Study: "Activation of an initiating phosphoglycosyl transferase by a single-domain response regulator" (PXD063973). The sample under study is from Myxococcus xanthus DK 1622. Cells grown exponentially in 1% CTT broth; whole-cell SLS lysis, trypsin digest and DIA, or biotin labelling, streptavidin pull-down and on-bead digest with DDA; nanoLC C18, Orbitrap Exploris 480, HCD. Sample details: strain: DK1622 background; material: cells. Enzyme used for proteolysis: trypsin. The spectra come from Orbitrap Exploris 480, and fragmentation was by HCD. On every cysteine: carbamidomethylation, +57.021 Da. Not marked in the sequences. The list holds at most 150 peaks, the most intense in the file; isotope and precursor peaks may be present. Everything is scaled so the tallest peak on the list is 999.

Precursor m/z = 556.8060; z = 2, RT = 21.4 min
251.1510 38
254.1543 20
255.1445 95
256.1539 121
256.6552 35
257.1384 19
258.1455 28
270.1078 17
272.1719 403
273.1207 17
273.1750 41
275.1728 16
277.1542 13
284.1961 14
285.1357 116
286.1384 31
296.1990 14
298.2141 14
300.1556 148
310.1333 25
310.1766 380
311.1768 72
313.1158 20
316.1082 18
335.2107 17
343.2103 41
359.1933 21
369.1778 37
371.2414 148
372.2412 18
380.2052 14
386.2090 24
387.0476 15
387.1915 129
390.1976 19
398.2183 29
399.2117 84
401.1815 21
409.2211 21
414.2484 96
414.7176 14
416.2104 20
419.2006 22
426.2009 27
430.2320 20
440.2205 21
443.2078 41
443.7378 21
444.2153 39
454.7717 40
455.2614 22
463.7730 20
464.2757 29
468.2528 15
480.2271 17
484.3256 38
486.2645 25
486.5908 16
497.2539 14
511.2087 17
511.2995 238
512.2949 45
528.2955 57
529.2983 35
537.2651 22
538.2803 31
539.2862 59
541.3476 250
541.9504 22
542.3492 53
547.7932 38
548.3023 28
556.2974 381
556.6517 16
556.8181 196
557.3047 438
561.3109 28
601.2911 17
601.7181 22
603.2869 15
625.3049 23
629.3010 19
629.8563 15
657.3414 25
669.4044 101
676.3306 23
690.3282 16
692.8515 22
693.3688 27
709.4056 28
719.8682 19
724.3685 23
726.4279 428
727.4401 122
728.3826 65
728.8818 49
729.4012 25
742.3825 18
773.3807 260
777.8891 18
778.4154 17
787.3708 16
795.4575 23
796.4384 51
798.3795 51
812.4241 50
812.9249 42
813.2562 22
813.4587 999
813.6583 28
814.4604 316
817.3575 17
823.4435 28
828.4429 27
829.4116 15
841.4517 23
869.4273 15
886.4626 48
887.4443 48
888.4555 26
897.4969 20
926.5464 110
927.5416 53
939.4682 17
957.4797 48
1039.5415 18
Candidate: DALSGQGLVPR
Estimated confidence: secure, 99%
Mods: none
Monoisotopic mass: 1111.5986 Da
Explained intensity: 46%
Cleavages seen: 8 of 10
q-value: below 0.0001
Observed mass: 1111.597 Da
Order taken from the database: D1-A2, P10-R11
Marked peaks:
y2-NH3: 255.1445
int. LSG: 258.1455
y2: 272.1719
int. SGQ: 273.1207
y2 iso1: 273.1750
b3: 300.1556
y6++: 335.2107
a4: 359.1933
b4-H2O: 369.1778
y3: 371.2414
y3 iso1: 372.2412
b4: 387.1915
b5-H2O: 426.2009
y9-H2O++: 454.7717
y9-NH3++: 455.2614
y9++: 463.7730
y4: 484.3256
y5: 541.3476
y5 iso1: 542.3492
precursor-H2O++: 547.7932
precursor-NH3++: 548.3023
b7: 629.3010
y6: 669.4044
y7-NH3: 709.4056
b8-H2O: 724.3685
y7: 726.4279
b8: 742.3825
y8-H2O: 795.4575
y8-NH3: 796.4384
y8: 813.4587
y8 iso1: 814.4604
b9-H2O: 823.4435
b9: 841.4517
y9: 926.5464
y9 iso1: 927.5416